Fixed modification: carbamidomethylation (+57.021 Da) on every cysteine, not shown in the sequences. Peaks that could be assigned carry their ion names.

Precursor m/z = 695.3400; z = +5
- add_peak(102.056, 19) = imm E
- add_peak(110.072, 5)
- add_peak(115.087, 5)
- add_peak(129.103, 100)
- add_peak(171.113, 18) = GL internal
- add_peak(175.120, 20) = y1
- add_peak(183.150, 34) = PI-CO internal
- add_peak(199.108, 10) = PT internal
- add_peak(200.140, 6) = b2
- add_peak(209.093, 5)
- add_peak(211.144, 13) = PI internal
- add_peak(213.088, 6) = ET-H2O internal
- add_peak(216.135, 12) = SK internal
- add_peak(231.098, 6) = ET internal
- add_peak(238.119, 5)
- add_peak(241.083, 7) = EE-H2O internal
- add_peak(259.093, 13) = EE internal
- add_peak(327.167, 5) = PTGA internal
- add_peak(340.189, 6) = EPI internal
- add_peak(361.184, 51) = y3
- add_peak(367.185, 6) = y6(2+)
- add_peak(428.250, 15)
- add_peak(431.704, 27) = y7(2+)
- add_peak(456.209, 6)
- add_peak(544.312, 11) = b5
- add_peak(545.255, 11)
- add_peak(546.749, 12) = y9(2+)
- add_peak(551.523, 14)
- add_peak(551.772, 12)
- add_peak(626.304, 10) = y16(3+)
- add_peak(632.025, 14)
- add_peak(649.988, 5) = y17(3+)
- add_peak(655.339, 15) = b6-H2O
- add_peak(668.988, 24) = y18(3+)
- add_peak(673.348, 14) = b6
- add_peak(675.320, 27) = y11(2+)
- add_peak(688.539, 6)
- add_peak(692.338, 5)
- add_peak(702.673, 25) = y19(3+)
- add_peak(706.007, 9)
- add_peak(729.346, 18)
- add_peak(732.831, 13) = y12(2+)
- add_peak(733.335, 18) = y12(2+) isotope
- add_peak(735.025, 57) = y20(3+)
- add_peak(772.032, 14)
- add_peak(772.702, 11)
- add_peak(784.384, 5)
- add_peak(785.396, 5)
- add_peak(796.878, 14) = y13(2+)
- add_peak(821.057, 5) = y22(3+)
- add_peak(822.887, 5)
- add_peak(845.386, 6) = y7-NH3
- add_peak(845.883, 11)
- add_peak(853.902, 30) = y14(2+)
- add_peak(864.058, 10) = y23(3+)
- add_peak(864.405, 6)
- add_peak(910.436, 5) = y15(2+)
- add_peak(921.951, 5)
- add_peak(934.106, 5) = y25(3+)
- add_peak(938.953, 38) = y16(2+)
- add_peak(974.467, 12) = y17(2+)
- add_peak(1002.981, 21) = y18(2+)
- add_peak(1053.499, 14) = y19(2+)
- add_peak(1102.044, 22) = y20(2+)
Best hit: KAESKEPIEEEPTGAGLNKDKETEERTDGER (99%)
Mass error: +1.0 ppm
Matched intensity: 70%
Backbone bonds with an ion: 20 of 30
Protein match: Splicing regulator SDE2 (SDE2, Q6IQ49)
Location: 323-353

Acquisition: The sample derives from Homo sapiens. The sample: material: peripheral blood mononuclear cells; treatment: untreated control; extract: cytoplasmic proteins; method: LC-MS/MS, Q Exactive. Enzyme used for proteolysis: trypsin. The peptide ions were fragmented by HCD.